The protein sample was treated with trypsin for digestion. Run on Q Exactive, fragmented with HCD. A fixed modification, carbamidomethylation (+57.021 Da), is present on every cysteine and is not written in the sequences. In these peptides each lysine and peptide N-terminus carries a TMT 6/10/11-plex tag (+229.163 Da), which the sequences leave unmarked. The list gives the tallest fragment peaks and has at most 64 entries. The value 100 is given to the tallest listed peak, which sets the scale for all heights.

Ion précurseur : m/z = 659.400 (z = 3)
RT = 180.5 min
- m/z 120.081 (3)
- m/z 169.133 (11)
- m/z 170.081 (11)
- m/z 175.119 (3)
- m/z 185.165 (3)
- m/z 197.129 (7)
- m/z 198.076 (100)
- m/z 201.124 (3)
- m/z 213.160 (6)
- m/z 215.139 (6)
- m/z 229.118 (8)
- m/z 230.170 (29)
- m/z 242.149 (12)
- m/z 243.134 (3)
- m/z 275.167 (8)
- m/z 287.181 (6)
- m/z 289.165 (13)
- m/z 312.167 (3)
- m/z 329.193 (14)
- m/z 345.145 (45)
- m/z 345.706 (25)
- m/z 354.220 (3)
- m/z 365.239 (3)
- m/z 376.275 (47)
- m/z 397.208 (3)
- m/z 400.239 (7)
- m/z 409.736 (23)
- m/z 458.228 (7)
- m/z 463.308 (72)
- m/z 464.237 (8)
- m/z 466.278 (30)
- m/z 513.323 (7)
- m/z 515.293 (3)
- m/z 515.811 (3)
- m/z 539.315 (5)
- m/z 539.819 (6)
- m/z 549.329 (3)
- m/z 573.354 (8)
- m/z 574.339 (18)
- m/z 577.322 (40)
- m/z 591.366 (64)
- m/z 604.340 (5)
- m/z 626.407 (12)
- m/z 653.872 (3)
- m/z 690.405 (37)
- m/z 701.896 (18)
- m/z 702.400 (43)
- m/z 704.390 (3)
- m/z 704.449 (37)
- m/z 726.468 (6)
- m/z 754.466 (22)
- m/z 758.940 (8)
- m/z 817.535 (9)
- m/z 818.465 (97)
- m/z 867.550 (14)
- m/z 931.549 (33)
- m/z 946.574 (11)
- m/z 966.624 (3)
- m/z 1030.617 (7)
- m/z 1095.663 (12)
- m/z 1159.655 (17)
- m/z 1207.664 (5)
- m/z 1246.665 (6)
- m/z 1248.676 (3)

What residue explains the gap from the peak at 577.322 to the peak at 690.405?
The gap amounts to 113.083; the matching residue is leucine or isoleucine (L/I) at residue mass 113.084.

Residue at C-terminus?
K, lysine.

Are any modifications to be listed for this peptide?
Yes. Modification list: oxidation on M1.

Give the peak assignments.
376.275 y1 +K; 463.308 y2 +S; 591.366 y3 +Q; 704.449 y4 +L; 817.535 y5 +I; 946.574 y6 +E; 464.237 b2 +M[Oxidation]S; 577.322 b3 +L; 690.405 b4 +L; 818.465 b5 +Q; 931.549 b6 +L; 1030.617 b7 +V; 1159.655 b8 +E; 573.354 y3-H2O; 574.339 y3-NH3; 287.181 y3-H2O^2+; 400.239 b2-CH4SO; 513.323 b3-CH4SO; 626.407 b4-CH4SO; 754.466 b5-CH4SO; 867.550 b6-CH4SO; 966.624 b7-CH4SO; 1095.663 b8-CH4SO; 549.329 a3; 185.165 internal LV-CO; 201.124 internal SL; 213.160 internal LV; 215.139 internal EI-CO; 229.118 internal VE; 242.149 internal LQ; 243.134 internal EI; 230.170 tag ion

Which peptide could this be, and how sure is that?
M[Oxidation]SLLQLVEILQSK
ID confidence: 0.99

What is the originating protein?
Unconventional myosin-Ic (MYO1C, O00159), residues 606 to 618.

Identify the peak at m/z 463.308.
m/z 463.308 = y2; the last 2 residues (SK), charge 1+.

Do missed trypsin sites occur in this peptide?
Zero missed sites.

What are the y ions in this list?
y1, y2, y3, y4, y5 and y6.